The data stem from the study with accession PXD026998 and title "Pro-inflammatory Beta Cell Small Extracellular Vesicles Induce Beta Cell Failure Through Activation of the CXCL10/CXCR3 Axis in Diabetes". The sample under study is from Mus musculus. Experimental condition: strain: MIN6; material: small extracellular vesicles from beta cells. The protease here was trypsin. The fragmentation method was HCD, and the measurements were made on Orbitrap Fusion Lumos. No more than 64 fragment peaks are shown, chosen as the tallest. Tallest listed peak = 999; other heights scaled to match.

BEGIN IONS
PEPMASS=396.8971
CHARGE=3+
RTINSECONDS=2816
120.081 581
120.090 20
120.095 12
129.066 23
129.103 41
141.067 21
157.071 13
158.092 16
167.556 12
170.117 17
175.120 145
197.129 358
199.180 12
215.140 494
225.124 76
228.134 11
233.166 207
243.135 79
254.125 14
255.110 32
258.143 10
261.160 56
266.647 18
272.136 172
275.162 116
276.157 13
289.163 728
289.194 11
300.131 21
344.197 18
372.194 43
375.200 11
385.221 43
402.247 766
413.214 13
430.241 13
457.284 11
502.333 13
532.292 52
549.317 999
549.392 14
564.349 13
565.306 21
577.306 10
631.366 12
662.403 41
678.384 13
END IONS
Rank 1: IGENLLFNLR, 85%; something else, 15%
PTMs: none
Monoisotopic mass: 1187.6663 Da
Mass error: +2.7 ppm
Explained intensity: 56%
Cleavages seen: 4 of 9
From protein: Uncharacterized protein C19orf47 homolog (2310022A10Rik, G5E8E3)
Protein positions: 5-14
Measured neutral mass: 1187.669 Da
Assigned peaks:
- y4, 549.317
- y3, 402.247
- imm F, 120.081
- int LF-CO, 233.166
- y1, 175.120
- y4(2+), 275.162
- int LF, 261.160
- y4-NH3, 532.292
- y3-NH3, 385.221
- y5, 662.403
- y4-NH3(2+), 266.647
- y1-NH3, 158.092
- int NL, 228.134